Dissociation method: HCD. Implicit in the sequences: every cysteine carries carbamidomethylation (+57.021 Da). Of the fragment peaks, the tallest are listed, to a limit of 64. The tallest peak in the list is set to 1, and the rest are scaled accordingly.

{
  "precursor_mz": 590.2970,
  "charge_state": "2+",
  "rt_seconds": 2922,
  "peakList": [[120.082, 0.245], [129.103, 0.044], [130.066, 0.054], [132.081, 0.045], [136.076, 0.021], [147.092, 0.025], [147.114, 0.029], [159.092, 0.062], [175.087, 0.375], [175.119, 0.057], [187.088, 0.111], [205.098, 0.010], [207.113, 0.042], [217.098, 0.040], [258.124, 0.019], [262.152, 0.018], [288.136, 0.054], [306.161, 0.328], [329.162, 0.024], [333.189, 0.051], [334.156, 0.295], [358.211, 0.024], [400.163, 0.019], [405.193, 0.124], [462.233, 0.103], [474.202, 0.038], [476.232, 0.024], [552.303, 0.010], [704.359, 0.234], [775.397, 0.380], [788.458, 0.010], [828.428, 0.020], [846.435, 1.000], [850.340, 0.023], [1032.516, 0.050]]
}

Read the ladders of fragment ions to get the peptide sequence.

In neutral form, the 2+ precursor at m/z 590.2970 has a mass of 1178.579 Da.

y series, read from the C-terminus, beginning at water plus a proton (19.018):
y1 175.119: +156.101 = R
y2 262.152: +87.033 = S
y3 333.189: +71.037 = A
y4 462.233: +129.044 = E
y6 704.359: +242.126 = possibly E + L/I, or K + N
y7 775.397: +71.038 = A
y8 846.435: +71.038 = A
y9 1032.516: +186.081 = W
From the last y ion up to MH+: 147.07 = F

Take a proton (1.007) as the start and read the b series from the N-terminus:
b2 334.156: +333.149 = possibly F + W
b3 405.193: +71.037 = A
b4 476.232: +71.039 = A

So far the sequence reads FWAA[242.126]EASR, with masses in place of the unread parts.

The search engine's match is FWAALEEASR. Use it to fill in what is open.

LE weighs 242.127, for the gap of 242.126.
Whole peptide: calculated 1178.572 Da, measured 1178.579.

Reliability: 0.99
Identified fragments:
y8	846.435
y7	775.397
a2	306.161
b2	334.156
imm F	120.082
y6	704.359
b3	405.193
y4	462.233
imm W	159.092
y1	175.119
y3	333.189
y9	1032.516
int. WAA	329.162
b4	476.232
y8-H2O	828.428
int. WA	258.124
y2	262.152